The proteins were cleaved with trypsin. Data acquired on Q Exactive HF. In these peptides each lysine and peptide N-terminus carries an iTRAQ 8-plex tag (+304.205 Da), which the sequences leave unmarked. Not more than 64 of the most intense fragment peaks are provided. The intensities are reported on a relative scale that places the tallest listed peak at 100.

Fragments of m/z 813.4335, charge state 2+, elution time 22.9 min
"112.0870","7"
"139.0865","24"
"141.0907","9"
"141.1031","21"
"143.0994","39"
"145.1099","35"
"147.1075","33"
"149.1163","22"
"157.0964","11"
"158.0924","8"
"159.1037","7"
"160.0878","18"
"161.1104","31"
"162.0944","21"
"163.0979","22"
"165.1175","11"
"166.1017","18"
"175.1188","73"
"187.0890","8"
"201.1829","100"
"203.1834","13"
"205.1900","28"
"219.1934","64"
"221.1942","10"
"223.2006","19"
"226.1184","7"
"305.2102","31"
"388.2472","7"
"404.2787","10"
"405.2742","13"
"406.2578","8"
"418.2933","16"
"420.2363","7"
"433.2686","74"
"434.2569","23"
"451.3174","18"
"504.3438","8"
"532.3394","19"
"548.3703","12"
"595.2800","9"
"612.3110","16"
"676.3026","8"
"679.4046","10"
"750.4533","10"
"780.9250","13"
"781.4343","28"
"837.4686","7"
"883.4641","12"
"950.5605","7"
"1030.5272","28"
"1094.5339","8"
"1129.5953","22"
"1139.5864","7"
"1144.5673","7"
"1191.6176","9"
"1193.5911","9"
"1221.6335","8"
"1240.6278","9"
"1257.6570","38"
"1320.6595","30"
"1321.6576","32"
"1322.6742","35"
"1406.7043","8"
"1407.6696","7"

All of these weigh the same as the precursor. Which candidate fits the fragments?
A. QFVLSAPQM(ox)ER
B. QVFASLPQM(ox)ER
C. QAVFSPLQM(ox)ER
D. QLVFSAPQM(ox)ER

Answer: B
Count the b and y ions that match: 6 for A, 10 for B, 5 for C and 5 for D.

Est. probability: 0.99
Assignments: 175.1188 -> y1 | 676.3026 -> y5 | 1094.5339 -> y9 | 1193.5911 -> y10 | 433.2686 -> b1 | 532.3394 -> b2 | 679.4046 -> b3 | 750.4533 -> b4 | 837.4686 -> b5 | 950.5605 -> b6 | 158.0924 -> y1-NH3 | 612.3110 -> y5-CH4SO | 883.4641 -> y8-CH4SO | 1030.5272 -> y9-CH4SO | 1129.5953 -> y10-CH4SO | 405.2742 -> a1 | 504.3438 -> a2 | 781.4343 -> parent-CH4SO^2 | 112.0870 -> immonium R-NH3 | 305.2102 -> intact tag